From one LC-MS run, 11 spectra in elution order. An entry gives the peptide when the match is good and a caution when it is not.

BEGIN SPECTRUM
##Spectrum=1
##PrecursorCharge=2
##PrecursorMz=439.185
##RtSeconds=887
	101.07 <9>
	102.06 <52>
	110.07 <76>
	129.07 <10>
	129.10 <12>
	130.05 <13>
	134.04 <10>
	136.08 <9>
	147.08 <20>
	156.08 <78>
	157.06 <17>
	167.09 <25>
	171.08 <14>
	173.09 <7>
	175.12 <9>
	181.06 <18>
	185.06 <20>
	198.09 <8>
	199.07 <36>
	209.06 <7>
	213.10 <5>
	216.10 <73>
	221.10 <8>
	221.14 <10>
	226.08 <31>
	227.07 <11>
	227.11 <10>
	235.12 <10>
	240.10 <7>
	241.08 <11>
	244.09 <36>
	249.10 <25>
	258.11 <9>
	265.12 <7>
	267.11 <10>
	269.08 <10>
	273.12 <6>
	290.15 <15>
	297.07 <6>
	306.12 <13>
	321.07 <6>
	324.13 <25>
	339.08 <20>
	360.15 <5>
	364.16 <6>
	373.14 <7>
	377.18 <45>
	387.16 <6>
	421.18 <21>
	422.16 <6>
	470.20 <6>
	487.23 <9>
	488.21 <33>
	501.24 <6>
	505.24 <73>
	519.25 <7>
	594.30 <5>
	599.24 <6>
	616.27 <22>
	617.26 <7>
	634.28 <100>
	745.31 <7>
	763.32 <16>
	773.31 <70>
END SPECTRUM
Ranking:
- NEEQSRD (0.99)
Theoretical neutral mass: 876.3573 Da; Cleavage: one end was not made by the enzyme
Identified fragments: 134.04 [y1], 290.15 [y2], 377.18 [y3], 505.24 [y4], 634.28 [y5], 763.32 [y6], 244.09 [b2], 373.14 [b3], 273.12 [y2-NH3], 360.15 [y3-NH3], 487.23 [y4-H2O], 488.21 [y4-NH3], 616.27 [y5-H2O], 745.31 [y6-H2O], 226.08 [b2-H2O], 227.07 [b2-NH3], 216.10 [a2], 501.24 [int. EQSR], 101.07 [imm. Q], 102.06 [imm. E]

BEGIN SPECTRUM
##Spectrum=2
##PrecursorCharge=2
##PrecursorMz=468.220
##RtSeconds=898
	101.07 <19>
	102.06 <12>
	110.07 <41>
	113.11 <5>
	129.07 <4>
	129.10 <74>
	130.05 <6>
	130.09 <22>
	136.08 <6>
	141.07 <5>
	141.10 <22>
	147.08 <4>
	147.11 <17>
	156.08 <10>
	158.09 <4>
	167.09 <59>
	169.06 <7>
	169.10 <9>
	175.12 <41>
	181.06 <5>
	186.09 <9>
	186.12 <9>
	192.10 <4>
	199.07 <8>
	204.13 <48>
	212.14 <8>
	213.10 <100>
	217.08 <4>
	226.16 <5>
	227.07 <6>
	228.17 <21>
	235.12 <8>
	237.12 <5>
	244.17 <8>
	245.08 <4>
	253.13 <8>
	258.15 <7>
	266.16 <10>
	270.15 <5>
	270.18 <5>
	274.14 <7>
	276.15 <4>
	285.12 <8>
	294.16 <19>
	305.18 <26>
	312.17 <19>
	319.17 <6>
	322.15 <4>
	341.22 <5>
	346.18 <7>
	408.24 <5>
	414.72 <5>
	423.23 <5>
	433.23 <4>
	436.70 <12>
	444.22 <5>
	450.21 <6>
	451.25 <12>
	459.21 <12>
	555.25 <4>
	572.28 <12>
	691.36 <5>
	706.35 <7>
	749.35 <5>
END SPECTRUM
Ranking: none found

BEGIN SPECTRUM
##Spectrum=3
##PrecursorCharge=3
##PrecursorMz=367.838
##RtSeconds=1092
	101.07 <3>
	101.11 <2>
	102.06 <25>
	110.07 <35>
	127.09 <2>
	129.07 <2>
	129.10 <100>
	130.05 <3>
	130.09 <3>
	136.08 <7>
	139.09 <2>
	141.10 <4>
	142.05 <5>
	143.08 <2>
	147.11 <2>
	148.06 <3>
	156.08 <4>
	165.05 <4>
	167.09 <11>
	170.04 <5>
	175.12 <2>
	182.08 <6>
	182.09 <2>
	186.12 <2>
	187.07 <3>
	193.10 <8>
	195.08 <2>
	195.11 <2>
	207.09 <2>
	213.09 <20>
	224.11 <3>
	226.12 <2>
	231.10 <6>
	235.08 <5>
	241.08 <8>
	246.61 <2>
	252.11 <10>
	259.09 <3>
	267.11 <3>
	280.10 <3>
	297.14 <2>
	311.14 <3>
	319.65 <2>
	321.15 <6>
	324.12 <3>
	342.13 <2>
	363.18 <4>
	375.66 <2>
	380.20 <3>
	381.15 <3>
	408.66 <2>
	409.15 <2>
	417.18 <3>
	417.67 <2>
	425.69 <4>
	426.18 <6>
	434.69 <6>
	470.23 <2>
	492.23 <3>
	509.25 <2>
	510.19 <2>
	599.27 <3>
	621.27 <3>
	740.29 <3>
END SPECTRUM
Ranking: none found

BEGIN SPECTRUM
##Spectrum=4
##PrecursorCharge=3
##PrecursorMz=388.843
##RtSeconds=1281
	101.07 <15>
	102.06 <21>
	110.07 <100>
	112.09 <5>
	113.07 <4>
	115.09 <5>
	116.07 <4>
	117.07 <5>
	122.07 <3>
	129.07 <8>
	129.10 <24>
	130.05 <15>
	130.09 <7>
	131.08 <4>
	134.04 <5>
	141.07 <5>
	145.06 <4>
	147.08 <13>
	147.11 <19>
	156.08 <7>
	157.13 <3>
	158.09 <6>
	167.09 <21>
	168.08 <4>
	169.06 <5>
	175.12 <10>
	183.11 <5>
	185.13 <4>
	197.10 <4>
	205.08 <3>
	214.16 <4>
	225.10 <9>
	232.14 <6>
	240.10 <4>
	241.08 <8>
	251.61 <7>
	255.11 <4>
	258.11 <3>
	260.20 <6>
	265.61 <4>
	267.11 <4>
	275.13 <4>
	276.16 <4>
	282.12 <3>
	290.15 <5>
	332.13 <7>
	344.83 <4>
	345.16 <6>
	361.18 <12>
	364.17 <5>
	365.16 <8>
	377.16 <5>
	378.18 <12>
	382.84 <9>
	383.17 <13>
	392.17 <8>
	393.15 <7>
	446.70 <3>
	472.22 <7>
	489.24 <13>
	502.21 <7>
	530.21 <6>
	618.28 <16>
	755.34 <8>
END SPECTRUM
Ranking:
- QGSHHEQARD (0.99)
Theoretical neutral mass: 1163.5068 Da; Cleavage: one end was not made by the enzyme
Identified fragments: 134.04 [y1], 290.15 [y2], 361.18 [y3], 489.24 [y4], 618.28 [y5], 755.34 [y6], 378.18 [y6²⁺], 446.70 [y7²⁺], 472.22 [y4-NH3], 168.08 [b2-H2O], 169.06 [b2-NH3], 255.11 [b3-H2O], 392.17 [b4-H2O], 393.15 [b4-NH3], 530.21 [b5-NH3], 265.61 [b5-NH3²⁺], 101.07 [a1], 158.09 [a2], 382.84 [prec-H2O³⁺], 383.17 [prec-NH3³⁺], 117.07 [int. GS-CO], 145.06 [int. GS], 197.10 [int. SH-CO], 225.10 [int. SH], 240.10 [int. EQ-H2O], 258.11 [int. EQ], 267.11 [int. HE], 275.13 [int. HH], 282.12 [int. GSH], 102.06 [imm. E], 110.07 [imm. H], 112.09 [imm. R-NH3]

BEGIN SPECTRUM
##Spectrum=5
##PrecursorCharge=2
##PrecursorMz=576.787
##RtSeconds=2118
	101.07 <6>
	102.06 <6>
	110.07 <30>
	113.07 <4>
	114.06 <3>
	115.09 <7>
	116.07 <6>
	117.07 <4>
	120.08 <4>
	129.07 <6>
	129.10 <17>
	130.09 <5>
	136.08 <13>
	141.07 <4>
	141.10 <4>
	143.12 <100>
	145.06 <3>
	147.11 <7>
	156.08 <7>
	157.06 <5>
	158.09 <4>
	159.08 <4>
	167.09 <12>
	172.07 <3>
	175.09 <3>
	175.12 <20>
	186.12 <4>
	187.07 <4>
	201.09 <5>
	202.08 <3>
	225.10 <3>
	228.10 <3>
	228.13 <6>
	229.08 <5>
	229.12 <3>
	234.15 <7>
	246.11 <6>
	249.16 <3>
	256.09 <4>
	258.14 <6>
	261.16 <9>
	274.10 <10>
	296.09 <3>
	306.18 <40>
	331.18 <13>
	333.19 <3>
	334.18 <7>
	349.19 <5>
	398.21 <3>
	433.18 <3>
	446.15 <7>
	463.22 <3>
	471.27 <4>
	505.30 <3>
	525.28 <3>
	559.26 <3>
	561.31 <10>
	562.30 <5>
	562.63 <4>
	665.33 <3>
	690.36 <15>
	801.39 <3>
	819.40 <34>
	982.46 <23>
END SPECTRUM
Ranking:
- (+57.02)-LYEEGSNKR (0.85)
Theoretical neutral mass: 1151.5571 Da
Identified fragments: 175.12 [y1], 561.31 [y5], 690.36 [y6], 819.40 [y7], 982.46 [y8], 334.18 [b2], 463.22 [b3], 158.09 [y1-NH3], 801.39 [y7-H2O], 143.12 [a1], 306.18 [a2], 117.07 [int. GS-CO], 145.06 [int. GS], 159.08 [int. EG-CO], 187.07 [int. EG], 202.08 [int. SN], 256.09 [int. EGS-H2O], 274.10 [int. EGS], 102.06 [imm. E], 136.08 [imm. Y]

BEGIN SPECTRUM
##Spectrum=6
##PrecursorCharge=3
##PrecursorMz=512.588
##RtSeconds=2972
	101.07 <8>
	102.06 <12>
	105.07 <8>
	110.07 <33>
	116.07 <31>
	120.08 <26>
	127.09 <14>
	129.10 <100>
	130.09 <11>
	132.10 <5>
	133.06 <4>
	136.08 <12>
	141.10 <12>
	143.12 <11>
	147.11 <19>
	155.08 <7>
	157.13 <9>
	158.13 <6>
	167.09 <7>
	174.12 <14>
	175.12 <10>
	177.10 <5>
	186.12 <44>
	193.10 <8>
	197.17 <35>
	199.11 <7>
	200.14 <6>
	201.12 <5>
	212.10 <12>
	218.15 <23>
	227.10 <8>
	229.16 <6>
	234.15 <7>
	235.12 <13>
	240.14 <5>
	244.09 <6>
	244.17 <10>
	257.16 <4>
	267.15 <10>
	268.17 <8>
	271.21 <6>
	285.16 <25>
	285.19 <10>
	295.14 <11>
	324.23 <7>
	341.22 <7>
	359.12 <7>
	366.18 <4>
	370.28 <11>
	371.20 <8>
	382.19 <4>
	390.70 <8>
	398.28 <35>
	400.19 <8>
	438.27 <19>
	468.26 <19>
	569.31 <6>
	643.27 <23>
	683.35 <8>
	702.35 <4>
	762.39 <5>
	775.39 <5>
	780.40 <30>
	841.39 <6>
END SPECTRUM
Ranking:
- (+57.02)-VQDQDLPNTPHSK (0.75)
Identified fragments: 147.11 [y1], 234.15 [y2], 371.20 [y3], 468.26 [y4], 569.31 [y5], 683.35 [y6], 780.40 [y7], 390.70 [y7²⁺], 285.16 [b2], 400.19 [b3], 643.27 [b5], 130.09 [y1-NH3], 177.10 [y3-H2O²⁺], 762.39 [y7-H2O], 382.19 [y7-NH3²⁺], 267.15 [b2-H2O], 129.10 [a1], 257.16 [a2], 359.12 [int. DQD], 101.07 [imm. Q], 110.07 [imm. H]

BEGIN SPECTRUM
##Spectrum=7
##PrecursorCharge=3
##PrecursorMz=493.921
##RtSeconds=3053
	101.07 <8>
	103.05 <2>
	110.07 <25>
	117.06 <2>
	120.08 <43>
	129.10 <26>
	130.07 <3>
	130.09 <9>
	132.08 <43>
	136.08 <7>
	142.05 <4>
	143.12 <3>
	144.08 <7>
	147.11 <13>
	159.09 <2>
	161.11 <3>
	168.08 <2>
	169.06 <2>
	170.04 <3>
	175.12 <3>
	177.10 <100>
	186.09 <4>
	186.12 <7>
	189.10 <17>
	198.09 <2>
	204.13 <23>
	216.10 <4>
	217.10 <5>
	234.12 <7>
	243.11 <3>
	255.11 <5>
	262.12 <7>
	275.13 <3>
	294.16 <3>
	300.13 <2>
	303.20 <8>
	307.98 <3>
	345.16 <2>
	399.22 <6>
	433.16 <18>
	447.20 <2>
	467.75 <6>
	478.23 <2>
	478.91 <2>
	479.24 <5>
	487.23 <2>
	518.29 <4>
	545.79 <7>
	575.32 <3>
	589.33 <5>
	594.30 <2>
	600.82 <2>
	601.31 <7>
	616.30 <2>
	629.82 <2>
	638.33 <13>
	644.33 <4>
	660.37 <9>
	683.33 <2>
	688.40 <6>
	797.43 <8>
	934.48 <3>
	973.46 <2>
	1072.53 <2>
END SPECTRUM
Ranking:
- (+57.02)-FGQGVHHAASQVGK (0.85)
Theoretical neutral mass: 1478.7379 Da
Identified fragments: 147.11 [y1], 204.13 [y2], 303.20 [y3], 518.29 [y5], 589.33 [y6], 660.37 [y7], 797.43 [y8], 399.22 [y8²⁺], 934.48 [y9], 467.75 [y9²⁺], 545.79 [y11²⁺], 638.33 [y13²⁺], 262.12 [b2], 447.20 [b4], 683.33 [b6], 129.10 [y1-H2O], 130.09 [y1-NH3], 186.12 [y2-H2O], 600.82 [y12-H2O²⁺], 601.31 [y12-NH3²⁺], 629.82 [y13-NH3²⁺], 177.10 [a1], 234.12 [a2], 186.09 [int. GQ], 198.09 [int. SQ-H2O], 216.10 [int. SQ], 243.11 [int. GQG], 275.13 [int. HH], 294.16 [int. GVH], 101.07 [imm. Q], 110.07 [imm. H], 120.08 [imm. F]

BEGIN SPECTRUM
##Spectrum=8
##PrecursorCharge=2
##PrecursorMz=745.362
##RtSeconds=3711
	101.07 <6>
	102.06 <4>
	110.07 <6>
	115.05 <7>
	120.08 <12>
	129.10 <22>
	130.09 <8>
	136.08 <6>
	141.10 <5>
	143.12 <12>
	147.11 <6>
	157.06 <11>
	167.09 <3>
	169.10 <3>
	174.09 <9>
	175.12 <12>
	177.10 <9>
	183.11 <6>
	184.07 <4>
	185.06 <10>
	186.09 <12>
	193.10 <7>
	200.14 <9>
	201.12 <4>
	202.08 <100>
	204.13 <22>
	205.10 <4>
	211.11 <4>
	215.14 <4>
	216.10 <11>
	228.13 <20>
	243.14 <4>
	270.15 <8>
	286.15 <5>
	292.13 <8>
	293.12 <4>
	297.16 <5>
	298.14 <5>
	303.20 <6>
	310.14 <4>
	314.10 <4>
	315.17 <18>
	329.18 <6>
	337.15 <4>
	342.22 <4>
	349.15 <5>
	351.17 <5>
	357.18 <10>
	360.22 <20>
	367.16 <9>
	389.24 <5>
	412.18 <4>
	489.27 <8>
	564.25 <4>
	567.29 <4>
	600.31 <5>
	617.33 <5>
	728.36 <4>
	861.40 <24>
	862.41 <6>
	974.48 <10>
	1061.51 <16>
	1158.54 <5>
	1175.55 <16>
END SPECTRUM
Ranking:
- SNLNSLDEQE(+57.02)GVK (0.45)
Identified fragments: 147.11 [y1], 303.20 [y3], 489.27 [y4], 617.33 [y5], 861.40 [y7], 974.48 [y8], 1061.51 [y9], 1175.55 [y10], 202.08 [b2], 315.17 [b3], 129.10 [y1-H2O], 130.09 [y1-NH3], 600.31 [y5-NH3], 728.36 [y6-H2O], 1158.54 [y10-NH3], 184.07 [b2-H2O], 185.06 [b2-NH3], 297.16 [b3-H2O], 298.14 [b3-NH3], 412.18 [b4-NH3], 174.09 [a2], 183.11 [int. SL-H2O], 200.14 [int. NL-CO], 201.12 [int. SL], 228.13 [int. NL], 101.07 [imm. Q], 102.06 [imm. E]

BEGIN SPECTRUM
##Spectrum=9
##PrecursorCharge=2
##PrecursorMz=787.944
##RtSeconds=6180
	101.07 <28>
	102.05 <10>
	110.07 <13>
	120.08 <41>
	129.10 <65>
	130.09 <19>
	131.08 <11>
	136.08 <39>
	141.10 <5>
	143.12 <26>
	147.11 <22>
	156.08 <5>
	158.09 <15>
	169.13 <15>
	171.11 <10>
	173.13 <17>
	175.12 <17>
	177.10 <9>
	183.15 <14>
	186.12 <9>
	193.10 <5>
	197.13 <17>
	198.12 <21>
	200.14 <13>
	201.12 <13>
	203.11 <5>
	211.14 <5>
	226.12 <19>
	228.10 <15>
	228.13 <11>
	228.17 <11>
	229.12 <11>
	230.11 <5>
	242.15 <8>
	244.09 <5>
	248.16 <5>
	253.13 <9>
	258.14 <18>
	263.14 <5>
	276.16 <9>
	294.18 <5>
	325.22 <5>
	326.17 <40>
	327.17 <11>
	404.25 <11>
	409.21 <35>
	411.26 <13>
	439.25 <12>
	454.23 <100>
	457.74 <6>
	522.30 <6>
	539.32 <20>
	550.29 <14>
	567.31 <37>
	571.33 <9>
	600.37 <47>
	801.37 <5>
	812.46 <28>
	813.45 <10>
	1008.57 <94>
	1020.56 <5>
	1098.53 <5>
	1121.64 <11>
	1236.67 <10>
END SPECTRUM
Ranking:
- (+57.02)-APLDIPVPDPVKEK (0.70)
Identified fragments: 147.11 [y1], 276.16 [y2], 404.25 [y3], 600.37 [y5], 812.46 [y7], 1008.57 [y9], 1121.64 [y10], 1236.67 [y11], 226.12 [b2], 454.23 [b4], 567.31 [b5], 129.10 [y1-H2O], 130.09 [y1-NH3], 258.14 [y2-H2O], 101.07 [a1], 198.12 [a2], 539.32 [a5], 169.13 [int. PV-CO], 183.15 [int. PL-CO], 197.13 [int. PV], 201.12 [int. LD-CO], 211.14 [int. PL], 228.17 [int. VK], 229.12 [int. LD], 294.18 [int. PVP], 325.22 [int. PVK], 326.17 [int. PLD], 409.21 [int. PVPD], 439.25 [int. PLDI], 102.05 [imm. E]

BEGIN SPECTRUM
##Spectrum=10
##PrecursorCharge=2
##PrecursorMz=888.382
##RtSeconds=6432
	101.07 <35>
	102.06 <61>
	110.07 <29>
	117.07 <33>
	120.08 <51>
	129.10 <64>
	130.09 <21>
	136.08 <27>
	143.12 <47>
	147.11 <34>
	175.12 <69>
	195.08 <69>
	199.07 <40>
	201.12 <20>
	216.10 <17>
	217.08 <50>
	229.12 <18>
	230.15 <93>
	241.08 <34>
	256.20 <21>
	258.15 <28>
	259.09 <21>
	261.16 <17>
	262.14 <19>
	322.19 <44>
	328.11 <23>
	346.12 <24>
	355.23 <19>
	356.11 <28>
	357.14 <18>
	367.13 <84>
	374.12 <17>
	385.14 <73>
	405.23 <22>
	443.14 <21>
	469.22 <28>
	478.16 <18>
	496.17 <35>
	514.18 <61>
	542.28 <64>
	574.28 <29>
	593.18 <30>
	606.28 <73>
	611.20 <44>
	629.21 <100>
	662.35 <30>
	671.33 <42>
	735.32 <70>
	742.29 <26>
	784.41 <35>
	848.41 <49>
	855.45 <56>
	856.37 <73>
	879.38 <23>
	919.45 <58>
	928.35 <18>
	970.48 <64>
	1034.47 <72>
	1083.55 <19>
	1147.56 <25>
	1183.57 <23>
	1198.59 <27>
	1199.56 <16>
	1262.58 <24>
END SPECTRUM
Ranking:
- EGS(-18.01)EEDLDALEHM(+15.99)FR (0.40)
- E(-18.01)GSEEDLDALEHM(+15.99)FR (0.20)
- EGSE(-18.01)EDLDALEHM(+15.99)FR (0.20)
- EGSEE(-18.01)DLDALEHM(+15.99)FR (0.05)
Identified fragments under the best match: 175.12 [y1], 322.19 [y2], 469.22 [y3], 606.28 [y4], 735.32 [y5], 848.41 [y6], 919.45 [y7], 1034.47 [y8], 1147.56 [y9], 574.28 [y9²⁺], 1262.58 [y10], 385.14 [b4], 514.18 [b5], 629.21 [b6], 742.29 [b7], 928.35 [b9], 405.23 [y3-CH4SO], 542.28 [y4-CH4SO], 671.33 [y5-CH4SO], 784.41 [y6-CH4SO], 855.45 [y7-CH4SO], 970.48 [y8-CH4SO], 1198.59 [y10-CH4SO], 367.13 [b4-H2O], 496.17 [b5-H2O], 611.20 [b6-H2O], 102.06 [a1], 357.14 [a4], 879.38 [prec-H2O²⁺], 199.07 [int. S(-18.01)E], 201.12 [int. DL-CO], 229.12 [int. DL], 241.08 [int. EE-H2O], 259.09 [int. EE], 328.11 [int. S(-18.01)EE], 356.11 [int. EED-H2O], 374.12 [int. EED], 443.14 [int. S(-18.01)EED], 110.07 [imm. H], 120.08 [imm. F]

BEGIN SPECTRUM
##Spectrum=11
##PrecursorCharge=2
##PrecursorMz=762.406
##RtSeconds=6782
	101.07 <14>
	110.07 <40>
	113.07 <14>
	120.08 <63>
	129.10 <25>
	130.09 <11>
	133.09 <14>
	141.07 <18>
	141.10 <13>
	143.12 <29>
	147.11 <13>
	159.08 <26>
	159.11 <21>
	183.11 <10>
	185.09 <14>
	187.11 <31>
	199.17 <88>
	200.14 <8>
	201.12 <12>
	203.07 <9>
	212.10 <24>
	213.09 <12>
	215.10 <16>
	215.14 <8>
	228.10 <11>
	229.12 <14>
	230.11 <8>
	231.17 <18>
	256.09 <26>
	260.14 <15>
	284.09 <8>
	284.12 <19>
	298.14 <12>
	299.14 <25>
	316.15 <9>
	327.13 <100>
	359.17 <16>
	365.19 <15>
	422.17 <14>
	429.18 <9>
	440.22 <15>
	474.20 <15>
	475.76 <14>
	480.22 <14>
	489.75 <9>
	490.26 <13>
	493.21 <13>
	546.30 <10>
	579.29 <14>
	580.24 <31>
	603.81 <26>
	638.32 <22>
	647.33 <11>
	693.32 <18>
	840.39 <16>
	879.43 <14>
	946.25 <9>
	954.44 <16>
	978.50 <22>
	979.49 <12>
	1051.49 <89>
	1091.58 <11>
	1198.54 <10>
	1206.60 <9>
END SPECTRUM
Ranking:
- GAVHDVKD(+57.02)VLDSVL (0.45)
- GAVHDVK(+57.02)DVLDSVL (0.25)
Identified fragments under the best match: 231.17 [y2], 365.19 [b4], 480.22 [b5], 579.29 [b6], 879.43 [b8], 440.22 [b8²⁺], 978.50 [b9], 489.75 [b9²⁺], 1091.58 [b10], 546.30 [b10²⁺], 1206.60 [b11], 603.81 [b11²⁺], 647.33 [b12²⁺], 638.32 [b12-H2O²⁺], 101.07 [a2], 200.14 [a3], 298.14 [int. LDS-H2O], 316.15 [int. LDS], 110.07 [imm. H]

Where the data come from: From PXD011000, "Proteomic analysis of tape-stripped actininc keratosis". The sample was prepared from Homo sapiens. Conditions of this sample: material: skin stratum corneum (tape strip); clinical group: actinic keratosis lesion. The digest was prepared with trypsin. Spectra from Q Exactive, fragmentation method HCD.